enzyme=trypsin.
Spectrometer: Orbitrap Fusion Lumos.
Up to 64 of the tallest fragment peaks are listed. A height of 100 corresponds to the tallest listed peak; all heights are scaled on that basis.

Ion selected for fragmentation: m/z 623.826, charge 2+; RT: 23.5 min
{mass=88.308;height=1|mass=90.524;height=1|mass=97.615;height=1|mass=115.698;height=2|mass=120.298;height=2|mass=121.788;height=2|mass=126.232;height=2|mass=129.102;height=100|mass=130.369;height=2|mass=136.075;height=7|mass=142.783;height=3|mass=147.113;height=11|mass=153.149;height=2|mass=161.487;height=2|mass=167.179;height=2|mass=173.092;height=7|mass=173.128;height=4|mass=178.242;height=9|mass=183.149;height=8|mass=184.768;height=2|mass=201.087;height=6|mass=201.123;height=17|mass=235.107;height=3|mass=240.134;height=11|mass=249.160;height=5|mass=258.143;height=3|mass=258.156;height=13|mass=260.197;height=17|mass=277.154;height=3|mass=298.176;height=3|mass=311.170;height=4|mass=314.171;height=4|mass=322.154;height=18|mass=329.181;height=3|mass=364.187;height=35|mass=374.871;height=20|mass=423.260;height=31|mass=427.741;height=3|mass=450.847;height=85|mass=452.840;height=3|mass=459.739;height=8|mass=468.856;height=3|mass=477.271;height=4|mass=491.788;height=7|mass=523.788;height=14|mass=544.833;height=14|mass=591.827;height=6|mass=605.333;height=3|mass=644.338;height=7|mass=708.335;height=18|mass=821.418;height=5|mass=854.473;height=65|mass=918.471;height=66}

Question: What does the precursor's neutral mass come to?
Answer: 1245.637 Da, the result of (m/z minus 1.00728) times 2.

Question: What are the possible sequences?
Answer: AEKPISIADM(+15.99)R
Match confidence: very strong, 99%
Could also be: none in contention

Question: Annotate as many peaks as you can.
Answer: a2 at 173.092; b2 at 201.087; y2-64 at 258.156; PIS internal at 298.176; b3-18 at 311.170; y2 at 322.154; b3 at 329.181; y8-64(2+) at 427.741; y8(2+) at 459.739; y9-64(2+) at 491.788; y9(2+) at 523.788; parent-64(2+) at 591.827; y6-64 at 644.338; y6 at 708.335; y7 at 821.418; y8-64 at 854.473; y8 at 918.471